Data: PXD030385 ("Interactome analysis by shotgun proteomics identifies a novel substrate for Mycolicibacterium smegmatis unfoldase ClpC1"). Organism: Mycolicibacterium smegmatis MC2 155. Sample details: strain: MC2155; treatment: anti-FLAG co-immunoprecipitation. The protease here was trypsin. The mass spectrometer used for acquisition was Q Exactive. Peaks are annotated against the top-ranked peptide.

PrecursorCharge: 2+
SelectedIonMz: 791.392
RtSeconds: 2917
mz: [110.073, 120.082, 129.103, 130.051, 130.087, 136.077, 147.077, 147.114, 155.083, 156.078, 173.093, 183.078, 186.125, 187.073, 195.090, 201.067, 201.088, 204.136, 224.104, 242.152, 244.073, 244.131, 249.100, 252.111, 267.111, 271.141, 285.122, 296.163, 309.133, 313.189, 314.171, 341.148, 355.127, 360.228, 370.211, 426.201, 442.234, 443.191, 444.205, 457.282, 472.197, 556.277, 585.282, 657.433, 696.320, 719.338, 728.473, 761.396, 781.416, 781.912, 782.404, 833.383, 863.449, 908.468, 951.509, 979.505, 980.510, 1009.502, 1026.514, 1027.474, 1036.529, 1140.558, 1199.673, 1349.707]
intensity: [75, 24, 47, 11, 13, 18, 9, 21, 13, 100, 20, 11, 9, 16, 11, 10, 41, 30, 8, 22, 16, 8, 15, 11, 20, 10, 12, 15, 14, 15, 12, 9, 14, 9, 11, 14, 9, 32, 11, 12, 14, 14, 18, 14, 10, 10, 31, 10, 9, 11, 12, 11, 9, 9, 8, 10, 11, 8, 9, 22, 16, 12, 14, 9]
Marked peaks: 156.08 y1, 285.12 y2, 443.19 y4, 556.28 y5, 719.34 y6, 833.38 y7, 1027.47 y9, 1140.56 y10, 201.09 b2, 314.17 b3, 442.23 b4, 863.45 b8, 1026.51 b9, 267.11 y2-H2O, 183.08 b2-H2O, 296.16 b3-H2O, 173.09 a2, 195.09 internal GH, 242.15 internal LQ, 252.11 internal HN, 309.13 internal GHN, 313.19 internal ALQ, 472.20 internal GHNY, 110.07 immonium H, 136.08 immonium Y
Best hit: EALQLGHNYIGTEH (99%)
Elemental formula: C69H104N20O23
Calculated monoisotopic mass: 1580.7583 Da
Intensity explained: 50%
Bonds covered: 10 of 13
Protein's organism: Mycolicibacterium smegmatis
Neutral mass: 1580.769 Da
Peptide ends: one end was not made by the enzyme
Residues whose order the peaks leave open: E1-A2, G6-H7, G11-T12